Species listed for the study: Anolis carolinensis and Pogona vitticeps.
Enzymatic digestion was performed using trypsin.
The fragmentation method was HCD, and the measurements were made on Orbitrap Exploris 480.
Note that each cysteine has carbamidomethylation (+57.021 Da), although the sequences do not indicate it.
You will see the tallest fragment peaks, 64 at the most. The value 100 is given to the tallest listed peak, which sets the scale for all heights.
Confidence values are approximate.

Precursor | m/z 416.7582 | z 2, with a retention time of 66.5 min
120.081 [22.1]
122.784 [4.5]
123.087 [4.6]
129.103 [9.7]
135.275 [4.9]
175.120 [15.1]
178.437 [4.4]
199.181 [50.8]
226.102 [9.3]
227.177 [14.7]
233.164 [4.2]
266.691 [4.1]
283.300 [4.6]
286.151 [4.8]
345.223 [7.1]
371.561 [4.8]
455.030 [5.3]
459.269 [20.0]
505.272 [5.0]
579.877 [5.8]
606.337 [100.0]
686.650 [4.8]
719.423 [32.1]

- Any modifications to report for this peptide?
  No, there is none to report.

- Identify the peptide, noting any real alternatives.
  LLFNGLR 0.99

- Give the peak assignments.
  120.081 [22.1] [Imm-F]
122.784 [4.5] [n/a]
123.087 [4.6] [n/a]
129.103 [9.7] [n/a]
135.275 [4.9] [n/a]
175.120 [15.1] [y1]
178.437 [4.4] [n/a]
199.181 [50.8] [a2]
226.102 [9.3] [n/a]
227.177 [14.7] [b2]
233.164 [4.2] [n/a]
266.691 [4.1] [n/a]
283.300 [4.6] [n/a]
286.151 [4.8] [n/a]
345.223 [7.1] [y3]
371.561 [4.8] [n/a]
455.030 [5.3] [n/a]
459.269 [20.0] [y4]
505.272 [5.0] [n/a]
579.877 [5.8] [n/a]
606.337 [100.0] [y5]
686.650 [4.8] [n/a]
719.423 [32.1] [y6]